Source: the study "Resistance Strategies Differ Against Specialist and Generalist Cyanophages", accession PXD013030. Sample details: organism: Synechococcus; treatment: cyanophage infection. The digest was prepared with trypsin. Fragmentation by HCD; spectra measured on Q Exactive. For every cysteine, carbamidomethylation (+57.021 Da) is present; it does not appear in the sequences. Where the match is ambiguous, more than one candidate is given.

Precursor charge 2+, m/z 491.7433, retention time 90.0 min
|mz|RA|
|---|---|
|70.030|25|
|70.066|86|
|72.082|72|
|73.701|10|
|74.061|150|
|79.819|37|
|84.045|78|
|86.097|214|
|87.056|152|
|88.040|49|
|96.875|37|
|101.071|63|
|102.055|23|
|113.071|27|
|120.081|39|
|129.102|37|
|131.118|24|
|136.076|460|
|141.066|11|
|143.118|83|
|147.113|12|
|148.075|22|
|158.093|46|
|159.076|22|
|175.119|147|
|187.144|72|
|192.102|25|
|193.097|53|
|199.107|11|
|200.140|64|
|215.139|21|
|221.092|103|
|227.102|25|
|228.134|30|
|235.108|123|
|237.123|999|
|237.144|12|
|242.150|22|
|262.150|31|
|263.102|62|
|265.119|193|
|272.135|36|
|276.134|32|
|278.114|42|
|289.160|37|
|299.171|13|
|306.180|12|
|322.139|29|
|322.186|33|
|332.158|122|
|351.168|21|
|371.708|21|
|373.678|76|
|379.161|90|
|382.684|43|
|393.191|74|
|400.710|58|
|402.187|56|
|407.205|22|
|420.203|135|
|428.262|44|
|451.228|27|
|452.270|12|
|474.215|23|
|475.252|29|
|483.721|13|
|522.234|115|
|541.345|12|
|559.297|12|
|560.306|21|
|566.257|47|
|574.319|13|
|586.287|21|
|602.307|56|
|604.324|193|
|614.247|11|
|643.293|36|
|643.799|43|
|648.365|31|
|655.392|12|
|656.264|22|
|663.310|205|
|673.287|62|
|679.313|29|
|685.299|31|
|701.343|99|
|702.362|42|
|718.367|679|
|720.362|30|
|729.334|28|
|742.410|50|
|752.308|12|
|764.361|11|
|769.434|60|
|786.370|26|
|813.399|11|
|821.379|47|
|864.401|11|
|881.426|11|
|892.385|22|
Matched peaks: 175.119: y1, 289.160: y2, 420.203: y3, 604.324: y5, 718.367: y6, 881.426: y7, 265.119: b2, 379.161: b3, 158.093: y1-NH3, 272.135: y2-NH3, 474.215: y4-NH3, 701.343: y6-NH3, 864.401: y7-NH3, 74.061: a1, 237.123: a2, 351.168: a3, 200.140: NL-CO internal, 228.134: NL internal, 278.114: YN internal, 299.171: NLA internal, 86.097: immonium L/I, 87.056: immonium N, 136.076: immonium Y
Candidate sequences:
1) TYNLAMNR (prob. 99%)
Elemental formula: C41H67N13O13S; Calculated mass: 981.4702 Da; Bond coverage: 6 of 7; Stretches of unproven order: L4-A5
Another precursor seems to contribute: YGTPDEFR/2 at m/z 492.73, with 221.092: b2, 322.139: b3, 322.186: y2, 451.228: y3, 566.257: y4, 663.310: y5, 764.361: y6, 821.379: y7